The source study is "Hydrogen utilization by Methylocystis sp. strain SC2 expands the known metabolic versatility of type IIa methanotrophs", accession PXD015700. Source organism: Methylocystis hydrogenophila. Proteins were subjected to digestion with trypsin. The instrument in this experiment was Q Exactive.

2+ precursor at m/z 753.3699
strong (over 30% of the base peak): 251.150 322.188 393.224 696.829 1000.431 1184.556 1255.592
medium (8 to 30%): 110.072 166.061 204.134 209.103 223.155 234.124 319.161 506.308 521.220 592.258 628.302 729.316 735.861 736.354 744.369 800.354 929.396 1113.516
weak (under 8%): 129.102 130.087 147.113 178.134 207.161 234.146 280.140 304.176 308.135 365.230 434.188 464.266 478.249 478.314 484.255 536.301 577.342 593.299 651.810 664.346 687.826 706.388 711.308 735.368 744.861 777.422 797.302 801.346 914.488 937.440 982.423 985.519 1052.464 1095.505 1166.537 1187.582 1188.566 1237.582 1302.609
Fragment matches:
* 147.113 = y(1) +K
* 204.134 = y(2) +G
* 319.161 = y(3) +D
* 434.188 = y(4) +D
* 521.220 = y(5) +S
* 592.258 = y(6) +A
* 729.316 = y(7) +H
* 800.354 = y(8) +A
* 929.396 = y(9) +E
* 1000.431 = y(10) +A
* 1113.516 = y(11) +L
* 1184.556 = y(12) +A
* 1255.592 = y(13) +A
* 628.302 = y(13)(2+)
* 696.829 = y(14)(2+) +H
* 251.150 = b(2) +LH
* 322.188 = b(3) +A
* 393.224 = b(4) +A
* 506.308 = b(5) +L
* 577.342 = b(6) +A
* 706.388 = b(7) +E
* 777.422 = b(8) +A
* 914.488 = b(9) +H
* 985.519 = b(10) +A
* 1187.582 = b(12) +SD
* 1302.609 = b(13) +D
* 651.810 = b(13)(2+)
* 129.102 = y(1)-H2O
* 130.087 = y(1)-NH3
* 711.308 = y(7)-H2O
* 982.423 = y(10)-H2O
* 1095.505 = y(11)-H2O
* 1166.537 = y(12)-H2O
* 1237.582 = y(13)-H2O
* 687.826 = y(14)-H2O(2+)
* 304.176 = b(3)-H2O
* 484.255 = b(10)-H2O(2+)
* 223.155 = a(2)
* 365.230 = a(4)
* 478.314 = a(5)
* 744.369 = precursor-H2O(2+)
* 744.861 = precursor-NH3(2+)
* 209.103 = internal HA
* 280.140 = internal HAA
* 110.072 = H immonium
Sequences that fit:
1. LHAALAEAHASDDGK: high, 99%
PTMs: none
Molecular formula: C63H100N20O23
Error: -1.2 ppm
Matched intensity: 83%
Backbone bonds with an ion: 14 of 14
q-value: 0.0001
Protein match: TIGR01620 family protein (F7D13_15405, A0ABX6ELB0)
Protein positions: 149-163
Order not shown by the fragments: none